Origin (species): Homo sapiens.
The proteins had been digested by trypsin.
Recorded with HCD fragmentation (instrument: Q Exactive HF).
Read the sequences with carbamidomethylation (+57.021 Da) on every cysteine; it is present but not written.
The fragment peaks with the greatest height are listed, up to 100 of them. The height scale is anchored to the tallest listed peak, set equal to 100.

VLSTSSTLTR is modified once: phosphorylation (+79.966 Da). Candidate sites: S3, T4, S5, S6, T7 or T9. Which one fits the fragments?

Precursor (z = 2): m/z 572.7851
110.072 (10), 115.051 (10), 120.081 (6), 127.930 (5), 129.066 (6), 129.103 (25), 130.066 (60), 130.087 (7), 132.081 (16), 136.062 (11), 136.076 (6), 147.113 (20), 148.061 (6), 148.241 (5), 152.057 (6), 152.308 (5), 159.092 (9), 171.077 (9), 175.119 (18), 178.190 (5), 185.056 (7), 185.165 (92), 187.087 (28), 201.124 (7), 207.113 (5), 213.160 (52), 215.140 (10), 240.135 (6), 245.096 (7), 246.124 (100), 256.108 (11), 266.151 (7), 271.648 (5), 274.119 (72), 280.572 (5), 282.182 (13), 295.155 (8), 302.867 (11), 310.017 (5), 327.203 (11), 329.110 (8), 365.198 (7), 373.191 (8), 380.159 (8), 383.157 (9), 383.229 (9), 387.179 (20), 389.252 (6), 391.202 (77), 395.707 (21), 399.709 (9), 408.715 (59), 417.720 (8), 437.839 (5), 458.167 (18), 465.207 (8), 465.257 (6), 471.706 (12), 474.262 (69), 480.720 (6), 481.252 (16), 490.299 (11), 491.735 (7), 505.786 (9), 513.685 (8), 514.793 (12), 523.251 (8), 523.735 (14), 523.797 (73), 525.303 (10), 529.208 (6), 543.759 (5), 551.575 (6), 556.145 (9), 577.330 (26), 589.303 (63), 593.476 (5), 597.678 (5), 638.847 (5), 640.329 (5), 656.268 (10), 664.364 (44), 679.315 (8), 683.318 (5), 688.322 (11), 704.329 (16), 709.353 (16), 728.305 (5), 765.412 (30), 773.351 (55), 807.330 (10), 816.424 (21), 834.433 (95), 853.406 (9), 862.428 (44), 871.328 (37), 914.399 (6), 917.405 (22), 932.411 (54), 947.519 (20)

Position of the modification: S3. Written out: VLS(+79.97)TSSTLTR. Compatible with b3 at 380.159 and y7 at 765.412: S3. Not compatible: T4. On the basis of b3 at 380.159, y6 at 664.364 and y7 at 765.412, the site that fits is S3, not S5. S3 fits y5 at 577.330, y6 at 664.364 and y7 at 765.412; the alternative, S6, fails to.

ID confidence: 0.99
Fragment ions:
y1 175.119
a2 185.165
b2 213.160
b3-H3PO4 282.182
b3 380.159
b4-H3PO4 383.229
y3 389.252
y8-H3PO4^2 417.720
y9-H3PO4^2 474.262
y4 490.299
y9^2 523.251
precursor-H3PO4^2 523.797
y5 577.330
y6 664.364
y7 765.412
y8-H3PO4 834.433
y8-H2O 914.399
y8 932.411
y9-H3PO4 947.519